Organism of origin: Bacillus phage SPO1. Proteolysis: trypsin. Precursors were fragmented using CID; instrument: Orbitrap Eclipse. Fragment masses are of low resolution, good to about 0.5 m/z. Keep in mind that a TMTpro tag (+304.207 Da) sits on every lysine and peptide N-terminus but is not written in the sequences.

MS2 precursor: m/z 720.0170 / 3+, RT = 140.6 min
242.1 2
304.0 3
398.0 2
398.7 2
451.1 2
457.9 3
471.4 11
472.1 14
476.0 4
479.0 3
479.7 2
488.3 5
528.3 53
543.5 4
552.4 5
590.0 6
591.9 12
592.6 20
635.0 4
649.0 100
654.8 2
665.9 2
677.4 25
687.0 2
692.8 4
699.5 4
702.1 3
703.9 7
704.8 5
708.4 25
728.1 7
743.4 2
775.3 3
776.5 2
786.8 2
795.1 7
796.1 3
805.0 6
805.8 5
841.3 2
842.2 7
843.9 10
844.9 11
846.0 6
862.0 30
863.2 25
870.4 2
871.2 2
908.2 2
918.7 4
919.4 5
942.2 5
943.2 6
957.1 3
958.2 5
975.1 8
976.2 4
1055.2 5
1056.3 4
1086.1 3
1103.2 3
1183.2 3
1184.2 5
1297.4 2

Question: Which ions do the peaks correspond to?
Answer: {"y2": 304.0, "y4": 476.0, "y5": 590.0, "y7": 805.0, "y8": 862.0, "y9": 975.1, "y10": 1103.2, "b4": 795.1, "b5": 942.2, "b5++": 471.4, "b6": 1055.2, "b6++": 528.3, "b7++": 591.9, "b8++": 649.0, "b9++": 677.4, "y4-H2O": 457.9, "y6-NH3": 687.0, "b14-H2O++": 918.7, "b4 iso1": 796.1, "y9 iso1": 976.2, "b6 iso1": 1056.3}

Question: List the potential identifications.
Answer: DVM(ox)EFLQIGTNNGDER
Chance of being right: 99%
Competing matches: -

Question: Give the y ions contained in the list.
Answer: y2, y4, y5, y7, y8, y9 and y10.